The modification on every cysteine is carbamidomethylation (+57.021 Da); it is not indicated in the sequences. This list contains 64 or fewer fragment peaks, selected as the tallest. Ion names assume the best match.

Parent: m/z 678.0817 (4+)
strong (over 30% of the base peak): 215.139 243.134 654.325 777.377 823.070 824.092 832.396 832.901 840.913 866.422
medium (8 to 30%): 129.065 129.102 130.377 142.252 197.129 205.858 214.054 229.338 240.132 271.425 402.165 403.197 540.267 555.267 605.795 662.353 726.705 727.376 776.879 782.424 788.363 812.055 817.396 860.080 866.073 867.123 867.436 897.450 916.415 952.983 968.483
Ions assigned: 654.325 is y(5), 782.424 is y(6) +K, 968.483 is y(7) +W, 605.795 is y(9)^2 +NQ, 662.353 is y(10)^2 +L, 776.879 is y(12)^2 +ND, 840.913 is y(13)^2 +Q, 897.450 is y(14)^2 +I, 726.705 is y(17)^3 +KQQ, 823.070 is y(19)^3 +CE, 866.073 is y(20)^3 +E, 243.134 is b(2) +LE, 788.363 is b(6), 916.415 is b(7) +Q, 540.267 is y(8)-NH3^2, 832.396 is y(13)-NH3^2, 952.983 is y(15)-NH3^2, 215.139 is a(2), 777.377 is y(12)^2 13C, 832.901 is y(13)-NH3^2 13C
Best hit: LECEKQQIQNDLNQWKTQYSR
Confidence: 0.99
Other possibilities: n/a
PTMs: only the fixed ones; Elemental formula: C115H181N35O39S; Mass error: +0.0 ppm; Matched intensity: 64%; Bonds covered: 12 of 20; Protein: Desmoplakin (DSP, P15924); Position in protein: 1853-1873; Taxon: Homo sapiens; Precursor neutral mass: 2708.298 Da; Order taken from the database: C3-E4, K5-Q6, N10-D11, N13-Q14, T17-R21

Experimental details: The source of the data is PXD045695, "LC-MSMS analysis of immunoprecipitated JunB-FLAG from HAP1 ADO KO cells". Derived from Homo sapiens. Experimental condition: strain: HAP1; material: cells; genotype: ADO knockout, transfected with JUNB-FLAG plasmid; health: chronic myelogenous leukemia derived cell line; treatment: non-targeting control siRNA; dose: 25 nM siRNA; medium: IMDM; extract: JUNB-FLAG immunoprecipitation (Flag-Trap), Arg-C digest. Instrument = Orbitrap Eclipse; fragmentation = HCD.